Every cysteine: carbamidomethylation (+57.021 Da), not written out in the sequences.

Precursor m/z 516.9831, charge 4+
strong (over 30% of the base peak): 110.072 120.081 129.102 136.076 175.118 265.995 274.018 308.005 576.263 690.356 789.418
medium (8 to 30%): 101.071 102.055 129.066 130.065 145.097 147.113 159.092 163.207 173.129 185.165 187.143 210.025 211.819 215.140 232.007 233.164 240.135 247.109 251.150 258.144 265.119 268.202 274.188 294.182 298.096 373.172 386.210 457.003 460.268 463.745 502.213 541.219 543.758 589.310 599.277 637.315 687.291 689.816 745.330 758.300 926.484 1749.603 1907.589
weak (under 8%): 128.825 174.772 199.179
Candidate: KEDEGQYECHVTEWVR, high, 99%
Calculated monoisotopic mass: 2063.9007 Da; Error: +1.3 ppm; Intensity explained: 52%; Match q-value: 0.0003; Neutral mass: 2063.903 Da; Residues whose order the peaks leave open: K1-E2, G5-Q6, Y7-E8
Identified fragments: 175.12 is y1+; 274.19 is y2+; 460.27 is y3+; 589.31 is y4+; 690.36 is y5+; 789.42 is y6+; 926.48 is y7+; 463.75 is y7++; 543.76 is y8++; 689.82 is y10++; 258.14 is b2+; 373.17 is b3+; 502.21 is b4+; 687.29 is b6+; 386.21 is y6-H2O++; 599.28 is y9-H2O++; 745.33 is y11-NH3++; 240.14 is b2-H2O+; 541.22 is b5-H2O+; 298.10 is int. CH; 101.07 is imm Q; 102.06 is imm E; 110.07 is imm H; 136.08 is imm Y; 159.09 is imm W

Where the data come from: Species listed for the study: Mus musculus and Rattus norvegicus. The proteins had been digested by trypsin.